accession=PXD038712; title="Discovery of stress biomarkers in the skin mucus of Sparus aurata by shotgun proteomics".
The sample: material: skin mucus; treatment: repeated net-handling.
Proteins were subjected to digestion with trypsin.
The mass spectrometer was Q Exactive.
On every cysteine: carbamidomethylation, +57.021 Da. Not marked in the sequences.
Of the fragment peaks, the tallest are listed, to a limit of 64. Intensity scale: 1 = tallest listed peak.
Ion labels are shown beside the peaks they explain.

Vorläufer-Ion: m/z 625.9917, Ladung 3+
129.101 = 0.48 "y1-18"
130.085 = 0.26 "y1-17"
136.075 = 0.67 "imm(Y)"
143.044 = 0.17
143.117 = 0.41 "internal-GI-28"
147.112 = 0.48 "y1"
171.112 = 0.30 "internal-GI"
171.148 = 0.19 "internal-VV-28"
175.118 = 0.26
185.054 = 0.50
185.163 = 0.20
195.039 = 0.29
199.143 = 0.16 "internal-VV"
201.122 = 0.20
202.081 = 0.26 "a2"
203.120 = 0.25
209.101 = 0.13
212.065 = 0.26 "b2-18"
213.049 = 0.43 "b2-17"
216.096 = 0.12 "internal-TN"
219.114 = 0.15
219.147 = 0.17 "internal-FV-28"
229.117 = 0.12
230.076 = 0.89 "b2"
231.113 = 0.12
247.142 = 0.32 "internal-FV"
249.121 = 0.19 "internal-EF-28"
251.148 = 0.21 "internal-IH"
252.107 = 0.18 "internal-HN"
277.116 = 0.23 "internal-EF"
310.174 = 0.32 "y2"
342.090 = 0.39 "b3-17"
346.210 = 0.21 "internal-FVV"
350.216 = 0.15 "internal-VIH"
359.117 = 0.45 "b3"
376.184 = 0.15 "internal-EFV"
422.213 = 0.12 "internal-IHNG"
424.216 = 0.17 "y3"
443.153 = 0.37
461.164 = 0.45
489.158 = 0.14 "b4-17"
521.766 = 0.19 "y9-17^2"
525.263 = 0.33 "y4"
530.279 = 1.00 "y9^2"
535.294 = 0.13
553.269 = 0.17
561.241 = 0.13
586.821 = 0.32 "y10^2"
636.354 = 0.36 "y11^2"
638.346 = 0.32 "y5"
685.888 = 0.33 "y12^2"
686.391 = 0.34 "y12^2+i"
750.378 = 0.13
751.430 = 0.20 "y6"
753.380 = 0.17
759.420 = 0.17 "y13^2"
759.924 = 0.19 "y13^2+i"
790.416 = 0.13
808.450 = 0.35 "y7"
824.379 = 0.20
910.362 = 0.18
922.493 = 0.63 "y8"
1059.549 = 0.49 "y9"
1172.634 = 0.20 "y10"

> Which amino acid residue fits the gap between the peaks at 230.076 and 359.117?
A difference of 129.041 is observed; it matches glutamate (E), residue mass 129.043.

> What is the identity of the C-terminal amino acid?
Lysine, i.e. K.

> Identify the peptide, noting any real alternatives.
1) DNEFVVIHNGIITNYK (99%)

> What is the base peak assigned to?
m/z 530.279 = y9^2; the last 9 residues (HNGIITNYK), charge 2+.